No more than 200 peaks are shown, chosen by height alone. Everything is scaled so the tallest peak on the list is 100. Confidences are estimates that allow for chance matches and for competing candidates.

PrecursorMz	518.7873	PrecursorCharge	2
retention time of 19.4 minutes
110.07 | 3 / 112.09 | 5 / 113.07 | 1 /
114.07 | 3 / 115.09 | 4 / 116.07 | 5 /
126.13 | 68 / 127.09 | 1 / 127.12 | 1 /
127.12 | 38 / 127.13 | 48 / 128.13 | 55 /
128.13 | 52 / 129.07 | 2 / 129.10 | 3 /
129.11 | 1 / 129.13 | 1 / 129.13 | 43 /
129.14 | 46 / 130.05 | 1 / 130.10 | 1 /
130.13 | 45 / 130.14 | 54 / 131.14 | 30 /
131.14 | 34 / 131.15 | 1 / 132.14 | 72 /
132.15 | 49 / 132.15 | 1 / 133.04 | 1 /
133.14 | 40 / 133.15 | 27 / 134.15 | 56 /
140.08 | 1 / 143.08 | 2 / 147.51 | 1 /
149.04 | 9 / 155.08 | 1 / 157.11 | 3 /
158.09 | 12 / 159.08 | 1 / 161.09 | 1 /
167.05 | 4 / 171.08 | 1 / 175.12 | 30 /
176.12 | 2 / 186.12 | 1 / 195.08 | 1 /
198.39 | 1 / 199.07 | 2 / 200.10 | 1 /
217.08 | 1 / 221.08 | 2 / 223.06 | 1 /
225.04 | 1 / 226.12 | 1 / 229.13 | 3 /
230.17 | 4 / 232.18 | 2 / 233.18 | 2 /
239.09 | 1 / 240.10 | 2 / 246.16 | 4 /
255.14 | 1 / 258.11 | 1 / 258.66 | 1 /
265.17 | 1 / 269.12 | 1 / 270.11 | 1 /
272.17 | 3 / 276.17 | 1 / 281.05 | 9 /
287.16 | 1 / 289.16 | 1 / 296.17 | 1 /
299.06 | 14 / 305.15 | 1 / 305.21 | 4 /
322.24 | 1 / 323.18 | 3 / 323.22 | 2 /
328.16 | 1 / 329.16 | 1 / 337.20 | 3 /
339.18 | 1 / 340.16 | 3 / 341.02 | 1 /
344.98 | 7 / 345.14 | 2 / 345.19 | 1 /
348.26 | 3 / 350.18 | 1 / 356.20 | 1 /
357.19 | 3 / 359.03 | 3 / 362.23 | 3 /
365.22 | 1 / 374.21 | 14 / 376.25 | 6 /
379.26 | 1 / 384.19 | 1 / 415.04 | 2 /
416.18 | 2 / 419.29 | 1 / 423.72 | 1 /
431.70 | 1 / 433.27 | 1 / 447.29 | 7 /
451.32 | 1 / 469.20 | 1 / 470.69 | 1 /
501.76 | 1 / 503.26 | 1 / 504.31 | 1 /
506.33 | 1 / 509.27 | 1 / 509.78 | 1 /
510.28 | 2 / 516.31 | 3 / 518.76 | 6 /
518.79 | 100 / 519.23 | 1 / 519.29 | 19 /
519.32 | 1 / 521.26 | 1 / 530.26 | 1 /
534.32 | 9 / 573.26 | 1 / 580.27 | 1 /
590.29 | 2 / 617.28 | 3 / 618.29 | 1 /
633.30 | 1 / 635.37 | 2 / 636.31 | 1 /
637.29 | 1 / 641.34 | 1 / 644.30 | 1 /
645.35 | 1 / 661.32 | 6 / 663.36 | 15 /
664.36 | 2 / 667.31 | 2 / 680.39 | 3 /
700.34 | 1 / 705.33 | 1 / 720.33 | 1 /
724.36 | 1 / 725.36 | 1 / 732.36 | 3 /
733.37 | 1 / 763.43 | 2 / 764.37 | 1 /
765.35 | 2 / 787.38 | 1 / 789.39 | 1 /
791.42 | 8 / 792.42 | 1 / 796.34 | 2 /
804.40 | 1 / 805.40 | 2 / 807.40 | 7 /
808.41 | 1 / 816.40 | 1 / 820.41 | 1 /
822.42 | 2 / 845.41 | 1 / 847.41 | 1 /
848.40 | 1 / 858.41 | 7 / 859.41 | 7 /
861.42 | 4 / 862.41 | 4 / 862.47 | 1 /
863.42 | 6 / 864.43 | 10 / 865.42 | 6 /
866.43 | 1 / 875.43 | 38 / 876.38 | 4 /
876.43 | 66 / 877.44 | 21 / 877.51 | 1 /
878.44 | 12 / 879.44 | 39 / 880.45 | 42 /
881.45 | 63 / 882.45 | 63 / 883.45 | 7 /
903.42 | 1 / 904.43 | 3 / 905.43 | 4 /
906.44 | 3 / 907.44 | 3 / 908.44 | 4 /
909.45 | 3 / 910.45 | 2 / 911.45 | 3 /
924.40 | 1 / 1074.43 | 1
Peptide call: [TMTpro]-AASEQAR (secure)
Error: -3.2 ppm
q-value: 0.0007
Measured neutral mass: 1035.560 Da
Residues the ladder does not order: none
Peak annotations: 112.09 imm. R-17, 126.13 reporter ion, 127.12 reporter ion, 127.12 reporter ion, 127.13 reporter ion, 128.13 reporter ion, 128.13 reporter ion, 129.11 imm. R, 129.13 reporter ion, 129.13 reporter ion, 129.14 reporter ion, 130.13 reporter ion, 130.14 reporter ion, 131.14 reporter ion, 131.14 reporter ion, 131.15 reporter ion, 132.14 reporter ion, 132.15 reporter ion, 132.15 reporter ion, 133.14 reporter ion, 133.15 reporter ion, 134.15 reporter ion, 157.11 y1-18, 158.09 y1-17, 175.12 y1, 176.12 y1 isotope, 229.13 y2-17, 246.16 y2, 305.21 cleaved tag, 345.14 internal SEQ, 348.26 a1, 356.20 y3-18, 357.19 y3-17, 374.21 y3, 376.25 b1, 416.18 internal ASEQ, 419.29 a2, 447.29 b2, 503.26 y4, 506.33 a3, 509.78 precursor-18^2+, 510.28 precursor-17^2+, 516.31 b3-18, 518.79 precursor^2+, 519.29 precursor^2+ isotope, 534.32 b3, 573.26 y5-17, 590.29 y5, 635.37 a4, 644.30 y6-17, 645.35 b4-18, 661.32 y6, 663.36 b4, 664.36 b4 isotope, 763.43 a5, 791.42 b5, 792.42 b5 isotope

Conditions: Sample organism: Homo sapiens. The sample was digested using trypsin. Acquired on Orbitrap Exploris 480 with HCD.